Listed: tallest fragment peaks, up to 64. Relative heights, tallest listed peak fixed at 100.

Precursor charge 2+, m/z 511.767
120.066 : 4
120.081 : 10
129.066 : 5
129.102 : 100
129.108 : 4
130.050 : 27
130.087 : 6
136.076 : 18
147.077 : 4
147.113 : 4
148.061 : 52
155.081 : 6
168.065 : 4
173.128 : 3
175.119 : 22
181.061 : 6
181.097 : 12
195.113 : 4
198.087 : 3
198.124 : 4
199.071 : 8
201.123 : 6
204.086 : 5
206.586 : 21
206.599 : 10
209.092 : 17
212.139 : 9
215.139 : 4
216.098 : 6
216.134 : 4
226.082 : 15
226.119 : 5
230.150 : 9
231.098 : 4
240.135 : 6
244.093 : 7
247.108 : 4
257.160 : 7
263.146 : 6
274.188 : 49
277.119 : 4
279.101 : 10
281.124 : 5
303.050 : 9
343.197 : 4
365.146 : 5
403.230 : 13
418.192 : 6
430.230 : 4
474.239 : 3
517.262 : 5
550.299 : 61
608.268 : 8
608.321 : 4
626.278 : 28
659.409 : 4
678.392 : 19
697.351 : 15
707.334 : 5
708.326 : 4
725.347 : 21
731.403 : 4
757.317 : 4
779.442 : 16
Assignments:
ion	m/z
F immonium	120.081
y1	175.119
a2	216.098
b2-H2O	226.082
b2	244.093
y2-NH3	257.160
y2	274.188
y3	403.230
y4	550.299
y5	678.392
y6	779.442
Best candidate: ENTKFEVR, secure, 99%
Modifications: none | Chemical formula: C44H71N13O15 | Matched intensity: 30% | Species: Homo sapiens | Observed mass: 1021.519 Da | Specificity: one end was not made by the enzyme

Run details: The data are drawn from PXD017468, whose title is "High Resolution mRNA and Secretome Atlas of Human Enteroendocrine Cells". The sample material stems from Homo sapiens. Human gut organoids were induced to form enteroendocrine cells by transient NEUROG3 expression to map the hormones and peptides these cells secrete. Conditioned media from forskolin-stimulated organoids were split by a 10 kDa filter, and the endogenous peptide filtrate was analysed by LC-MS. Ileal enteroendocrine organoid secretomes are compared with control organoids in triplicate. The enzyme used for digestion was trypsin. Fragment spectra were generated by HCD and measured on Q Exactive HF.